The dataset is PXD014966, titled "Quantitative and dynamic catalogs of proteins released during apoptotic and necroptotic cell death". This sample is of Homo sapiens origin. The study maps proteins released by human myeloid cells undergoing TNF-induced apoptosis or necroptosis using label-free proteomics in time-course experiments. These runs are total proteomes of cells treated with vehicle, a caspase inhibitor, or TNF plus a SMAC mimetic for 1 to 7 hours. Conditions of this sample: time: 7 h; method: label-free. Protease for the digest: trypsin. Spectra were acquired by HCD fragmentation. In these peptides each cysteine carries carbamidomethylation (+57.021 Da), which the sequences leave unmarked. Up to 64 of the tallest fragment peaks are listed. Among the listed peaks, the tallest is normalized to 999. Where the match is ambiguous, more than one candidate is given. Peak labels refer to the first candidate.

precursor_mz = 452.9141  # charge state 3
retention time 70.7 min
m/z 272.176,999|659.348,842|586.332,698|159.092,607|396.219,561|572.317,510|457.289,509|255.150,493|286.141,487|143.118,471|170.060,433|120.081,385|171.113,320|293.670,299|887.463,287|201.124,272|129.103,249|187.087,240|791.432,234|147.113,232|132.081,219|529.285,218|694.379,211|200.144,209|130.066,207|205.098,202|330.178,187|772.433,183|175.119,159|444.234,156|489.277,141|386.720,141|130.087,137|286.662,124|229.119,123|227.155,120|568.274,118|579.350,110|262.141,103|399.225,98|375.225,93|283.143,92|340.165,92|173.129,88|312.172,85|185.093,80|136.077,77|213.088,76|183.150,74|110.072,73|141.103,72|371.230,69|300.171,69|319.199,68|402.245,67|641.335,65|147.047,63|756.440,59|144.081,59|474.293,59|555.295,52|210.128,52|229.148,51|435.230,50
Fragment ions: 175.119 is y1 +R; 272.176 is y2 +P; 457.289 is y4 +GK; 229.148 is y4²⁺; 572.317 is y5 +N(+0.98); 286.662 is y5²⁺; 659.348 is y6 +S; 330.178 is y6²⁺; 772.433 is y7 +L; 386.720 is y7²⁺; 887.463 is y8 +D; 444.234 is y8²⁺; 529.285 is y10²⁺ +GL; 300.171 is b2 +WI; 555.295 is y5-NH3; 641.335 is y6-H2O; 435.230 is y8-H2O²⁺; 143.118 is int IG-CO; 171.113 is int IG; 173.129 is int LS-CO; 201.124 is int LS; 229.119 is int LD; 286.141 is int GLD; 399.225 is int IGLD; 159.092 is imm W
Top candidate: WIGLDLSN(+0.98)GKPR, probability 0.99
Mods: deamidation on N8; Calculated monoisotopic mass: 1355.7197 Da; Bond coverage: 8 of 11; Protein match: T-complex protein 1 subunit alpha (TCP1, P17987); Residues: 485-496; Precursor neutral mass: 1355.720 Da; Residues whose order the peaks leave open: W1-I2, G3-L4, G9-K10